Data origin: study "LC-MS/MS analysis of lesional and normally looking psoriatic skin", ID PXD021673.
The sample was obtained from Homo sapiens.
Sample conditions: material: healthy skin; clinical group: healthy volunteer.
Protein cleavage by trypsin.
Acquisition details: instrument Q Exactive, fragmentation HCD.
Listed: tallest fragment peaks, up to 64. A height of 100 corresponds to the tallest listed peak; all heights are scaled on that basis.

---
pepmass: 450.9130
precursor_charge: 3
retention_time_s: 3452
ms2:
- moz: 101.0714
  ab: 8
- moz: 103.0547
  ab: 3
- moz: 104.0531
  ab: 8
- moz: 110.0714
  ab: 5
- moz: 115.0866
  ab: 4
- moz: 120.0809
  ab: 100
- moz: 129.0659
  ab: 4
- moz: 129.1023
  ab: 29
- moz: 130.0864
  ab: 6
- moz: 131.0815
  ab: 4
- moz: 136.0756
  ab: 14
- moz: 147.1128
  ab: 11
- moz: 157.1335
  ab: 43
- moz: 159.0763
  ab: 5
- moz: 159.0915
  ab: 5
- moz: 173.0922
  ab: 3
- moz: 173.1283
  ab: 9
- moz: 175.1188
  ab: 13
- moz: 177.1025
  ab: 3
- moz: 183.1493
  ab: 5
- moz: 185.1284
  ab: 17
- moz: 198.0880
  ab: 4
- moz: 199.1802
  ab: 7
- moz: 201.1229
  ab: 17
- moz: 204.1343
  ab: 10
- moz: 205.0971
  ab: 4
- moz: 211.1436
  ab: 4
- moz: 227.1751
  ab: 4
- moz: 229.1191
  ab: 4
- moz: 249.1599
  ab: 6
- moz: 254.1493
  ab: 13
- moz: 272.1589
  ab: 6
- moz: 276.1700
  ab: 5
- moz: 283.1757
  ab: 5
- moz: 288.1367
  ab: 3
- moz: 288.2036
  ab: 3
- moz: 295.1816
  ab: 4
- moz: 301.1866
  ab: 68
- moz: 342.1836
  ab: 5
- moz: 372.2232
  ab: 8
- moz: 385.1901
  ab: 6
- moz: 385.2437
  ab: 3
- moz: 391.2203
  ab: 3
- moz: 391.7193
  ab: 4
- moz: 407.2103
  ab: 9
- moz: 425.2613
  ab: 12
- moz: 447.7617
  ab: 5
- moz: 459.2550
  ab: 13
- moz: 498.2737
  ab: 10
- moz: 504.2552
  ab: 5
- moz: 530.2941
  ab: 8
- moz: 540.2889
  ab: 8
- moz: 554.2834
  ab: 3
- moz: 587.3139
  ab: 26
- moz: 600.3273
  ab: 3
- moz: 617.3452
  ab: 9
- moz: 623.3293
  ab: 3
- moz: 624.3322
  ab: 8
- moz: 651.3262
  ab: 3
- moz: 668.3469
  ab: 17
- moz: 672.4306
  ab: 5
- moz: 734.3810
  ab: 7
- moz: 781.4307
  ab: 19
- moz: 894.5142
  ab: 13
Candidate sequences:
1) FKMPLFGASAPGK [0.99]
Calculated monoisotopic mass: 1349.7166 Da
Share of listed intensity explained: 54%
Bond coverage: 10 of 12
Order not shown by the fragments: F1-K2, P4-L5
Explained peaks: F immonium = 120.0809, y(3) = 301.1866, y(1)-H2O = 129.1023, y(7) = 587.3139, y(5) = 459.2550, y(1) = 147.1128, y(2) = 204.1343, b(3) = 407.2103, b(5) = 617.3452, M immonium = 104.0531, y(4) = 372.2232, internal GA-CO = 101.0714, y(6) = 530.2941, y(8) = 734.3810, y(1)-NH3 = 130.0864, y(3)-H2O = 283.1757, internal AS = 159.0763, b(2) = 276.1700, internal PL-CO = 183.1493, internal MPL = 342.1836, internal FG = 205.0971, internal GA = 129.0659, internal PL = 211.1436, internal AS-CO = 131.0815, internal FG-CO = 177.1025